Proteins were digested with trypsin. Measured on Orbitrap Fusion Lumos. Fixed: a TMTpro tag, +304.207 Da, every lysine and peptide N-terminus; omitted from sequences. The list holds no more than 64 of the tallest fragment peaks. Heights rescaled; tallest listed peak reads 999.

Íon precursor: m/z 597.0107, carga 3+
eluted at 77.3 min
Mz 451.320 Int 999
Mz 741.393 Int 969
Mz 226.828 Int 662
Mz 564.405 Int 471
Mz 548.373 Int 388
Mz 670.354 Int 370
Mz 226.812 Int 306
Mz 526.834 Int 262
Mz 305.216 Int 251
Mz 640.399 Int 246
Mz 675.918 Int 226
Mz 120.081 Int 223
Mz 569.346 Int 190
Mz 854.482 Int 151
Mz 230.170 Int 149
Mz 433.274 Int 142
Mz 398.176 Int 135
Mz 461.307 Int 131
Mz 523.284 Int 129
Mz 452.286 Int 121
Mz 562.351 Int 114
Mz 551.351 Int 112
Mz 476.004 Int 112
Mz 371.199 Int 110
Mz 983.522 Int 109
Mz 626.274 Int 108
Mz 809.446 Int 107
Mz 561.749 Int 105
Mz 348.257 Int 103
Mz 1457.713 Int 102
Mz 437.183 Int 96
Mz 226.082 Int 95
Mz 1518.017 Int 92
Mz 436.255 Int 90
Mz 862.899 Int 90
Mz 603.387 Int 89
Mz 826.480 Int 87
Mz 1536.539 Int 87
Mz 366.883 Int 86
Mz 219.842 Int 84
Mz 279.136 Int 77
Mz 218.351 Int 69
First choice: MSFALENQLK, 99%
Molecular formula: C68[13C]14H135N15[15N]4O22S
Theoretical neutral mass: 1788.0101 Da
Error: +0.1 ppm
Matched intensity: 45%
Cleavages seen: 8 of 9
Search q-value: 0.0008
Precursor neutral mass: 1788.010 Da
Order not fixed by the main ion series: N7-Q8
Peak assignments: imm(F) = 120.081, cleaved tag = 305.216, b1 = 436.255, y1 = 451.320, b2 = 523.284, y2 = 564.405, b3 = 670.354, b4 = 741.393, a5 = 826.480, b5 = 854.482, b6 = 983.522